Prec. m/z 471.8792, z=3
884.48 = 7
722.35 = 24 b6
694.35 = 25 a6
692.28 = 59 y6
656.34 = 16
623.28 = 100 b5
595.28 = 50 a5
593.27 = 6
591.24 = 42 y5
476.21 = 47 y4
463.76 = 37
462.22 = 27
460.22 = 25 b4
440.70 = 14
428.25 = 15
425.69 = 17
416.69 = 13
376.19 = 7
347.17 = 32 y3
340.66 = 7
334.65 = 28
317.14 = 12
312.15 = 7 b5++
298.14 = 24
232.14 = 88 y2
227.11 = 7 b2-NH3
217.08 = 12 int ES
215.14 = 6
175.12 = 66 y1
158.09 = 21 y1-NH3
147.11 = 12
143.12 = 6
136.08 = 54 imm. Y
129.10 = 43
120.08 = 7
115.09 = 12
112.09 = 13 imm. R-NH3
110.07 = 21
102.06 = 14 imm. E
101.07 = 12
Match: SRESYVTDEDGR (0.99)
Mods: none | Monoisotopic mass: 1412.6168 Da | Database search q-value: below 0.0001 | Protein match: Lipoprotein (MXAN_6884, Q1CX74) | Location: 92-103 | Organism: Myxococcus xanthus

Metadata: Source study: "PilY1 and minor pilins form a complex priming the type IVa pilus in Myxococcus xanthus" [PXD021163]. Organism: Myxococcus xanthus DK 1622. Protease for the digest: trypsin. Instrument = Q Exactive.